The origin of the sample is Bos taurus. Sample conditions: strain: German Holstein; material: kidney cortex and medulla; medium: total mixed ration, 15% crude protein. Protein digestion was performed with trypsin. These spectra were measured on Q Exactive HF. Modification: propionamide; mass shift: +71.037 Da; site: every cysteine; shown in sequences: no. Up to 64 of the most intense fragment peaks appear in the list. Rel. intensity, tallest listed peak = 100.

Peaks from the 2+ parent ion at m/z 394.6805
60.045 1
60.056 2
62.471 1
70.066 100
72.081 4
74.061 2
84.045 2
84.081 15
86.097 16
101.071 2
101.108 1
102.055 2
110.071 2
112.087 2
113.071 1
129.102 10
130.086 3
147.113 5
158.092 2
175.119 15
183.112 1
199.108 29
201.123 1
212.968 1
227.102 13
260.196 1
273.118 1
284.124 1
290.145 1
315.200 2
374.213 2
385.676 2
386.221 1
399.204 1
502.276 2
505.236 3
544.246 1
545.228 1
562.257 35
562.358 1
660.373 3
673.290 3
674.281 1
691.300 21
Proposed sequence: PEGSQDR
Reliability: 98%
Other candidates: none found
PTMs: none | Chemical formula: C30H49N11O14 | Monoisotopic mass: 787.3460 Da | Bonds covered: 5 of 6 | From protein: Sushi domain containing 2 (SUSD2, F1MSE7) | Protein positions: 518-524 | Taxon: Bos taurus | Measured neutral mass: 787.346 Da | Cleavage: one end was not made by the enzyme
Assigned peaks: immonium P (70.066), y5 (562.257), a2 (199.108), y6 (691.300), y1 (175.119), b2 (227.102), y6-H2O (673.290), y4 (505.236), parent-H2O^2 (385.676), immonium Q (101.071), immonium E-H2O (84.045), immonium E (102.055), y1-NH3 (158.092), immonium R-NH3 (112.087), b3 (284.124), immonium S (60.045), y2 (290.145), y5-H2O (544.246), y5-NH3 (545.228), y2-NH3 (273.118)